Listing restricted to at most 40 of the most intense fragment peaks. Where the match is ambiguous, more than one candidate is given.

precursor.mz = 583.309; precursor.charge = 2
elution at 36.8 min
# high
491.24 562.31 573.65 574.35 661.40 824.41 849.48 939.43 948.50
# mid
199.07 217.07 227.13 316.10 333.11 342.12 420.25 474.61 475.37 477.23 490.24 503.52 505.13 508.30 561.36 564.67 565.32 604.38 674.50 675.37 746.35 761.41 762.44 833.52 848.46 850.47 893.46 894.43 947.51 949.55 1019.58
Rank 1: LLDYVAASGEK
Estimated probability: 99%
Competing matches: none found
Monoisotopic mass: 1164.6027 Da
Intensity explained: 59%
Cleavages seen: 8 of 10
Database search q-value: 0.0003
Peak assignments: 939.43: y(9) | 562.31: y(6) | 574.35: precursor-H2O 2+ | 491.24: y(5) | 661.40: y(7) | 824.41: y(8) | 675.37: b(6) | 604.38: b(5) | 342.12: b(3) | 199.07: a(2) | 420.25: y(4) | 227.13: b(2) | 746.35: b(7) | 505.13: b(4) | 477.23: a(4) | 1019.58: b(10) | 316.10: y(3)-NH3 | 833.52: b(8) | 333.11: y(3)

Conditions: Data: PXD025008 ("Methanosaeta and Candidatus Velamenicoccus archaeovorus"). The sample: run type: fraction series; organism: Methanosaeta and Candidatus Velamenicoccus archaeovorus (enrichment culture); material: cells; medium: methanogenic medium with limonene as carbon source; fraction: gel slice 10. enzyme=trypsin. Spectra were recorded on LTQ Orbitrap Velos using CID fragmentation. The fragment scans are low resolution (about ±0.5 m/z).